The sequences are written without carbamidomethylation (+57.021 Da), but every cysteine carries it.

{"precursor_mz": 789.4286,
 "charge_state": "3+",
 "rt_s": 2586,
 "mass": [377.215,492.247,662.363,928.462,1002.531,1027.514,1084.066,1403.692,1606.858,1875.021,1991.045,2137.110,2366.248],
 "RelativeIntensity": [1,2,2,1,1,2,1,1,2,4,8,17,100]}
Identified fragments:
y9: 1002.53
y18: 1875.02
y20 +FD: 2137.11
b3 +TKF: 377.22
b4 +D: 492.25
b6 +GI: 662.36
b14-H2O: 1403.69
precursor: 2366.25
Top hit: TKFDGIVSTITSNGKEIIEEGK
Posterior probability: 60%
Competing matches: anything else (40%)

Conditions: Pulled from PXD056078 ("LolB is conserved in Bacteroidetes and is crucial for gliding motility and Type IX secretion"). Source organism: Flavobacterium johnsoniae. The peptides come from proteins digested with trypsin. The peptides were measured on timsTOF Pro.